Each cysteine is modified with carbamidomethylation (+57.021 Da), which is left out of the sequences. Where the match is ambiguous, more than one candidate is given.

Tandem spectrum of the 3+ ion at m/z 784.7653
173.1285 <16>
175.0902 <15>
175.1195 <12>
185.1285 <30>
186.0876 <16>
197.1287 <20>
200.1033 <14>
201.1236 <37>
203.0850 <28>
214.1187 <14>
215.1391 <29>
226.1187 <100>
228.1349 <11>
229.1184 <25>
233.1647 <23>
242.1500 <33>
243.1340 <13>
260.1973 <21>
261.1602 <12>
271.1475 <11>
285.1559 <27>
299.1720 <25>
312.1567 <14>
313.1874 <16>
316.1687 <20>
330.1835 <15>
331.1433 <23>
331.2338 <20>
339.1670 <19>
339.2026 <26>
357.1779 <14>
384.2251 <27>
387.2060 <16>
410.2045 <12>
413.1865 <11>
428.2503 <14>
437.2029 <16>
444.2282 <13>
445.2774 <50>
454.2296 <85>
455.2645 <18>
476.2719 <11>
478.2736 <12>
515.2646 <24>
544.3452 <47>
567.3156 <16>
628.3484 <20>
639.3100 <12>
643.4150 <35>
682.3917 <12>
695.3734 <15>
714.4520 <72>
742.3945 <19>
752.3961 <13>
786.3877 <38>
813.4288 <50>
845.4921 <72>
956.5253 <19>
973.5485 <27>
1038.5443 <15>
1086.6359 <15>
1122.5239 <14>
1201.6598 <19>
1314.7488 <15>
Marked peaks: 226.1187 [internal GAP], 454.2296 [internal PQLD], 845.4921 [y8], 714.4520 [y7], 813.4288 [b9], 445.2774 [y4], 544.3452 [y5], 643.4150 [y6], 185.1285 [b2], 384.2251 [internal AVVN], 285.1559 [internal VNA], 973.5485 [y9], 339.2026 [internal PQL], 299.1720 [internal QLG], 515.2646 [b5], 331.1433 [internal MAQ], 260.1973 [y2], 331.2338 [y3], 628.3484 [b6], 316.1687 [b3], 1201.6598 [y11], 742.3945 [b8], 956.5253 [y9-NH3], 313.1874 [internal AQL], 567.3156 [internal PQLDL], 186.0876 [internal GGA], 387.2060 [b4], 1086.6359 [y10], 695.3734 [internal PQLDLQ], 1314.7488 [y12], 1038.5443 [b11], 428.2503 [y4-NH3], 357.1779 [internal QLD], 444.2282 [internal MAQL], 228.1349 [internal LGG]
Proposed sequence: LAMAQLGGAPQLDLQMAVVNALK (high, 99%)
Modified residues: none
Chemical formula: C103H178N28O30S2
Monoisotopic mass: 2351.2705 Da
Error: +1.5 ppm
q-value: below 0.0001
Residues whose order the peaks leave open: L1-A2, P10-Q11, L22-K23

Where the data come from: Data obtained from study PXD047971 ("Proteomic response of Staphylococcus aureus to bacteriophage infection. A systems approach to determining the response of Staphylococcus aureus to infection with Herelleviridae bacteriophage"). The sample was sourced from Staphylococcus aureus. The study asks how a phage-resistant clinical Staphylococcus aureus strain of sequence type 239 responds to infection with a Herelleviridae phage. Exponential cultures were either infected with phage vB_SauM-515A1 at MOI 10 or left uninfected for 30 min, in three biological replicates, and analysed by proteomics alongside transcriptomics. Conditions of this sample: strain: SA191REV (sequence type 239); material: cells; medium: LB. Proteins were subjected to digestion with trypsin. Which instrument? Q Exactive HF.